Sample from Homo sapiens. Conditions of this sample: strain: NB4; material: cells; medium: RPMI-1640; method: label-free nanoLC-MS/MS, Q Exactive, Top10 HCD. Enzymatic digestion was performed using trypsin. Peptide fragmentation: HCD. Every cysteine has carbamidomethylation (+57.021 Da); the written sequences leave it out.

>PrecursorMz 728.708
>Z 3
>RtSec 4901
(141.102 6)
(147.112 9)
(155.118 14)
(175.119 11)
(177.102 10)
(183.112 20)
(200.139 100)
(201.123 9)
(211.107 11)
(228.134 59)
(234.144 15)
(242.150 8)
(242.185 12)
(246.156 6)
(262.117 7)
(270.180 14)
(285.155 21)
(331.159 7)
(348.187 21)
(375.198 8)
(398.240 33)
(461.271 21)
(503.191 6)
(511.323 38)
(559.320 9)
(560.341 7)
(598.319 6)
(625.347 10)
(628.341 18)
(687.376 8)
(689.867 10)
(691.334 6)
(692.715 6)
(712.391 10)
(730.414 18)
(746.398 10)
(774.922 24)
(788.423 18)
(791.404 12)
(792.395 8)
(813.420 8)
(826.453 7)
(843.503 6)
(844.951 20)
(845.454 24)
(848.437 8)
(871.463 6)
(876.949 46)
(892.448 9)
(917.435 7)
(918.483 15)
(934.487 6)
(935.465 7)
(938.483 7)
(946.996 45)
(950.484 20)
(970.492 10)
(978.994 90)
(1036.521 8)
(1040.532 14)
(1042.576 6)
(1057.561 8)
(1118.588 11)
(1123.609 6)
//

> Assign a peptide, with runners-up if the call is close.
NLGFGM(ox)GIEFREGSLVINSK - 0.99

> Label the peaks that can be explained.
200.139: a2; 978.994: y18^2; 228.134: b2; 876.949: y16^2; 946.996: y18-64^2; 845.454: y16-64^2+i; 774.922: y14^2; 285.155: b3; 348.187: y3; 461.271: y4; 844.951: y16-64^2; 183.112: SL-18 internal; 950.484: y17^2; 918.483: y17-64^2; 234.144: y2; 211.107: b2-17; 625.347: y11^2; 689.867: y12^2; 201.123: SL internal; 147.112: y1; 848.437: y15^2; 560.341: y5; 262.117: GFG internal; 331.159: y3-17

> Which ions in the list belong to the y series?
y1, y2, y3, y4, y5, y11, y12, y14, y15, y16, y17 and y18.

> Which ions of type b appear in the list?
b2 and b3.